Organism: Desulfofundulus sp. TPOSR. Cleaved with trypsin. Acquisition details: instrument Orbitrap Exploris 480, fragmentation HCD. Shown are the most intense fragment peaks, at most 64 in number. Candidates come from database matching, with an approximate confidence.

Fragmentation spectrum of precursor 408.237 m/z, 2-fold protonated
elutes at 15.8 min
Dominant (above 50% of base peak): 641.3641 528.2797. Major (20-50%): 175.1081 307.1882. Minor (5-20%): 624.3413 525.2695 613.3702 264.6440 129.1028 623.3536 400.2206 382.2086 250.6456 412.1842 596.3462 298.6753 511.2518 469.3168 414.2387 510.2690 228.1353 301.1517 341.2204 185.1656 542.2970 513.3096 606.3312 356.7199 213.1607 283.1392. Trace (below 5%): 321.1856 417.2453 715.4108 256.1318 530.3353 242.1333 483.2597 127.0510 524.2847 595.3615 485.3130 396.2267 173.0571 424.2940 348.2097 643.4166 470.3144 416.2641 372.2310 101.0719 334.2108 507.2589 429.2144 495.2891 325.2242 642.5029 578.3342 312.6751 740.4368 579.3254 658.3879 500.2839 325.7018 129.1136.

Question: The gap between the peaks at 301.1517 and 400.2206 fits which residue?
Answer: The two peaks differ by 99.0689; this matches valine (V), residue mass 99.0684.

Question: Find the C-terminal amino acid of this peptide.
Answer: Glycine, i.e. G.

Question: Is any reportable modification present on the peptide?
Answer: No, none to report.

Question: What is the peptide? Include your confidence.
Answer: GDKVQLVG
Confidence: firm
Competing matches: none close

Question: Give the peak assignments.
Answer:
imm. Q	101.0719
b2	173.0571
y2	175.1081
internal-LV-CO	185.1656
internal-LV	213.1607
internal-VQ	228.1353
b5-NH3(2+)	256.1318
b5(2+)	264.6440
b3-H2O	283.1392
b3	301.1517
b6-NH3(2+)	312.6751
b6(2+)	321.1856
internal-VQL	341.2204
b4-H2O	382.2086
b4	400.2206
internal-KVQL	469.3168
a5	500.2839
b5-H2O	510.2690
b5-NH3	511.2518
b5	528.2797
a6	613.3702
b6-H2O	623.3536
b6-NH3	624.3413
b6	641.3641
y6	643.4166
b7	740.4368